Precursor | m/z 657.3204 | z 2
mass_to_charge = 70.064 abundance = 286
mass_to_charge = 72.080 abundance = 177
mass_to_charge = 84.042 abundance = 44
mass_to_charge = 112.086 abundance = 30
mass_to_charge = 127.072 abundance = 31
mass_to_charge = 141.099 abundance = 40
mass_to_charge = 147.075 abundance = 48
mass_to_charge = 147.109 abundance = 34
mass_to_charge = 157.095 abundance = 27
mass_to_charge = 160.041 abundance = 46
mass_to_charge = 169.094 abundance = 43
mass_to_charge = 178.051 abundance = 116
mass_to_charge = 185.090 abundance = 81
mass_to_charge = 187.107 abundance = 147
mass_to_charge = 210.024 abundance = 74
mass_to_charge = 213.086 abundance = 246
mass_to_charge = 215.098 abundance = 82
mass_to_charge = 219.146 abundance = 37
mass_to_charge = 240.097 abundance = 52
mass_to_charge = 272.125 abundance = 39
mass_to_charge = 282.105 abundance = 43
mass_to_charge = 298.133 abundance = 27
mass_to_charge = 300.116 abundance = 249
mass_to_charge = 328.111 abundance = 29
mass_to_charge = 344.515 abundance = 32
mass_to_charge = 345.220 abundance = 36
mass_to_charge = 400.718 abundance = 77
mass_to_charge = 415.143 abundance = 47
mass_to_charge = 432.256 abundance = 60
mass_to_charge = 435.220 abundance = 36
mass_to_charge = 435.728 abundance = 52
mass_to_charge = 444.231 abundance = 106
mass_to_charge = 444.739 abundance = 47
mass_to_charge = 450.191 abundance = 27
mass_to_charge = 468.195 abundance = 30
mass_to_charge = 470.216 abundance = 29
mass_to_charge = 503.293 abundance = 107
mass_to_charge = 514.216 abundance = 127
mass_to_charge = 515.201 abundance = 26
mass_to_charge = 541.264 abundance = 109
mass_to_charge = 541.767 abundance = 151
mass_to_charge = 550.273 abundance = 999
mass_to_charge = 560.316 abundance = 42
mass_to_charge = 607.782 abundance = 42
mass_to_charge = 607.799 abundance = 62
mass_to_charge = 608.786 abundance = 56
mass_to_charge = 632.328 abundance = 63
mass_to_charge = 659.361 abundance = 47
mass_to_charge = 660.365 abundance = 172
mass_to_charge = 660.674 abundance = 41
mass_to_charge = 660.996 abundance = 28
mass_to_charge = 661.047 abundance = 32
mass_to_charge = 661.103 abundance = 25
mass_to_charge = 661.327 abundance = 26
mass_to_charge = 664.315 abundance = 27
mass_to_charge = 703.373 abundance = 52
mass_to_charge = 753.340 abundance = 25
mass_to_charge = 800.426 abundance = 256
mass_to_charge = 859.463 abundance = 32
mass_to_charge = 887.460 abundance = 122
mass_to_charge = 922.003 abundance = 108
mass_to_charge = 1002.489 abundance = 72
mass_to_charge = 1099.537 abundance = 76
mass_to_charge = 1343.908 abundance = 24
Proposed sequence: VDPDSPAEASGLR [confident, 99%]
Modified residues: none
Theoretical neutral mass: 1312.6259 Da
Explained intensity: 70%
Cleavages seen: 10 of 12
Order not fixed by the main ion series: G11-R13
Identified fragments:
mass_to_charge = 70.064 abundance = 286 assignment = immonium P
mass_to_charge = 72.080 abundance = 177 assignment = immonium V
mass_to_charge = 84.042 abundance = 44 assignment = none
mass_to_charge = 112.086 abundance = 30 assignment = immonium R-NH3
mass_to_charge = 127.072 abundance = 31 assignment = none
mass_to_charge = 141.099 abundance = 40 assignment = none
mass_to_charge = 147.075 abundance = 48 assignment = none
mass_to_charge = 147.109 abundance = 34 assignment = none
mass_to_charge = 157.095 abundance = 27 assignment = none
mass_to_charge = 160.041 abundance = 46 assignment = none
mass_to_charge = 169.094 abundance = 43 assignment = none
mass_to_charge = 178.051 abundance = 116 assignment = none
mass_to_charge = 185.090 abundance = 81 assignment = none
mass_to_charge = 187.107 abundance = 147 assignment = a2
mass_to_charge = 210.024 abundance = 74 assignment = none
mass_to_charge = 213.086 abundance = 246 assignment = internal DP
mass_to_charge = 215.098 abundance = 82 assignment = b2
mass_to_charge = 219.146 abundance = 37 assignment = none
mass_to_charge = 240.097 abundance = 52 assignment = none
mass_to_charge = 272.125 abundance = 39 assignment = internal AEA
mass_to_charge = 282.105 abundance = 43 assignment = none
mass_to_charge = 298.133 abundance = 27 assignment = none
mass_to_charge = 300.116 abundance = 249 assignment = internal PDS
mass_to_charge = 328.111 abundance = 29 assignment = internal DPD
mass_to_charge = 344.515 abundance = 32 assignment = none
mass_to_charge = 345.220 abundance = 36 assignment = y3
mass_to_charge = 400.718 abundance = 77 assignment = y8(2+)
mass_to_charge = 415.143 abundance = 47 assignment = internal DPDS
mass_to_charge = 432.256 abundance = 60 assignment = y4
mass_to_charge = 435.220 abundance = 36 assignment = y9-H2O(2+)
mass_to_charge = 435.728 abundance = 52 assignment = y9-NH3(2+)
mass_to_charge = 444.231 abundance = 106 assignment = y9(2+)
mass_to_charge = 444.739 abundance = 47 assignment = none
mass_to_charge = 450.191 abundance = 27 assignment = none
mass_to_charge = 468.195 abundance = 30 assignment = none
mass_to_charge = 470.216 abundance = 29 assignment = none
mass_to_charge = 503.293 abundance = 107 assignment = y5
mass_to_charge = 514.216 abundance = 127 assignment = b5
mass_to_charge = 515.201 abundance = 26 assignment = none
mass_to_charge = 541.264 abundance = 109 assignment = y11-H2O(2+)
mass_to_charge = 541.767 abundance = 151 assignment = y11-NH3(2+)
mass_to_charge = 550.273 abundance = 999 assignment = y11(2+)
mass_to_charge = 560.316 abundance = 42 assignment = none
mass_to_charge = 607.782 abundance = 42 assignment = y12(2+)
mass_to_charge = 607.799 abundance = 62 assignment = none
mass_to_charge = 608.786 abundance = 56 assignment = none
mass_to_charge = 632.328 abundance = 63 assignment = y6
mass_to_charge = 659.361 abundance = 47 assignment = none
mass_to_charge = 660.365 abundance = 172 assignment = none
mass_to_charge = 660.674 abundance = 41 assignment = none
mass_to_charge = 660.996 abundance = 28 assignment = none
mass_to_charge = 661.047 abundance = 32 assignment = none
mass_to_charge = 661.103 abundance = 25 assignment = none
mass_to_charge = 661.327 abundance = 26 assignment = none
mass_to_charge = 664.315 abundance = 27 assignment = none
mass_to_charge = 703.373 abundance = 52 assignment = y7
mass_to_charge = 753.340 abundance = 25 assignment = none
mass_to_charge = 800.426 abundance = 256 assignment = y8
mass_to_charge = 859.463 abundance = 32 assignment = none
mass_to_charge = 887.460 abundance = 122 assignment = y9
mass_to_charge = 922.003 abundance = 108 assignment = none
mass_to_charge = 1002.489 abundance = 72 assignment = y10
mass_to_charge = 1099.537 abundance = 76 assignment = y11
mass_to_charge = 1343.908 abundance = 24 assignment = none

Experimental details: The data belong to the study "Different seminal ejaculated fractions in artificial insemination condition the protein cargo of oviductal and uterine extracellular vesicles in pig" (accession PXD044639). Sample from Sus scrofa domesticus. Sample conditions: strain: Large White x Landrace crossbred sows; time: day 6 after onset of estrus or insemination; method: Agilent 6550 Q-TOF, reversed-phase C18, positive ESI, auto MS/MS. Proteins were proteolysed with trypsin. Fragmentation mode: CID.